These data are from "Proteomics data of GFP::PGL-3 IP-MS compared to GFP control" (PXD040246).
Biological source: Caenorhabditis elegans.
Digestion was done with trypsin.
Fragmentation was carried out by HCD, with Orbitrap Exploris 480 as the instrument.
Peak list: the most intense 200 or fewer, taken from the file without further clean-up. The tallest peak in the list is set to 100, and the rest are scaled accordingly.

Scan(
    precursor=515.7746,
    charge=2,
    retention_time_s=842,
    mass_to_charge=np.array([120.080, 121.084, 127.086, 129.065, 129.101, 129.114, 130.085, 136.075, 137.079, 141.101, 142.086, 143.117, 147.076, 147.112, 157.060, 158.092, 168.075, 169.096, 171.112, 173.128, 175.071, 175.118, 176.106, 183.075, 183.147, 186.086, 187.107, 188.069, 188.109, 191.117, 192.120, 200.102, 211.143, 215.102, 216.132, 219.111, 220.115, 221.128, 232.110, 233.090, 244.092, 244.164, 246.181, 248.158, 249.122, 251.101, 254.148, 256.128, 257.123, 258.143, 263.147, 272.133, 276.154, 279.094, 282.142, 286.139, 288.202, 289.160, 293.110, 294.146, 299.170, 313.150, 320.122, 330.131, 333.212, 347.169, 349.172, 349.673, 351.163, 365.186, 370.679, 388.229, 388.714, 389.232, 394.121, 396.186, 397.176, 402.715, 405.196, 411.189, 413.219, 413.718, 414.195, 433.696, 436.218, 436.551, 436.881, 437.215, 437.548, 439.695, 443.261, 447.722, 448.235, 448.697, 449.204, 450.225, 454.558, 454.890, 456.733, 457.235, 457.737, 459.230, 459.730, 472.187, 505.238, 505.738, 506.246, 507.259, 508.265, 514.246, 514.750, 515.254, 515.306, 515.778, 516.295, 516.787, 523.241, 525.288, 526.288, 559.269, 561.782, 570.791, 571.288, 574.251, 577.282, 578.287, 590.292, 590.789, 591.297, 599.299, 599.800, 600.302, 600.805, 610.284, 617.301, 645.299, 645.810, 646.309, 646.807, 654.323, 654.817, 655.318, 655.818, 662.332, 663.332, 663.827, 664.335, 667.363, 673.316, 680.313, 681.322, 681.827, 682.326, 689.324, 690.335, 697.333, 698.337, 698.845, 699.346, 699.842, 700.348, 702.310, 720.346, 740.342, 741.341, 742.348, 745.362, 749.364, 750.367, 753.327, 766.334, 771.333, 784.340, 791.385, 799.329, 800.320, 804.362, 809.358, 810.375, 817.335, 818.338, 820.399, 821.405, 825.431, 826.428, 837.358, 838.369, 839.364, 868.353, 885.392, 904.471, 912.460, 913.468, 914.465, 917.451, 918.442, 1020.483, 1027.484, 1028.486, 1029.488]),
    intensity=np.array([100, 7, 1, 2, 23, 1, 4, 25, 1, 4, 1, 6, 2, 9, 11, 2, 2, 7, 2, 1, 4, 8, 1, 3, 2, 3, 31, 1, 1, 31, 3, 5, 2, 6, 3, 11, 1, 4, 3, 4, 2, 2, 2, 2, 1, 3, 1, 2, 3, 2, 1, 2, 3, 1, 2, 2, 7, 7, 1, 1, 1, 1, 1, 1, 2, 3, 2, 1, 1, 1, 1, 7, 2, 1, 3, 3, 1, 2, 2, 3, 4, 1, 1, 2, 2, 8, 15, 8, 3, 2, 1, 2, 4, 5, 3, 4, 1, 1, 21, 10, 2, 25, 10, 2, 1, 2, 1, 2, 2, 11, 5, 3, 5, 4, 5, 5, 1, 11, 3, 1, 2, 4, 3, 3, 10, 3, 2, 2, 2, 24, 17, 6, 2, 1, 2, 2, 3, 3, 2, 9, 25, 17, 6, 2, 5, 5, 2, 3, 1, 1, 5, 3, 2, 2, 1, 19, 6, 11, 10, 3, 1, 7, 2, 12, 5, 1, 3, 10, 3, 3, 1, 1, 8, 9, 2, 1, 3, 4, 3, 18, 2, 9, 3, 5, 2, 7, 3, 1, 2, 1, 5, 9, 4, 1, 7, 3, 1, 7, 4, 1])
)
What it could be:
  IPASGTVEEK, 90%
Mods: none; Chemical formula: C44H75N11O17; Intensity explained: 12%; Cleavages seen: 7 of 9; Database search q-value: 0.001; Organism: Caenorhabditis elegans; Stretches of unproven order: G5-V7
Fragment matches: 129.101 (y1-H2O), 130.085 (y1-NH3), 147.112 (y1), 183.147 (a2), 211.143 (b2), 258.143 (y2-H2O), 276.154 (y2), 405.196 (y3), 450.225 (y9-H2O²⁺), 459.230 (y9²⁺), 459.730 (y9²⁺ isotope), 507.259 (precursor-NH3²⁺), 662.332 (y6), 749.364 (y7), 750.367 (y7 isotope), 820.399 (y8), 821.405 (y8 isotope), 917.451 (y9)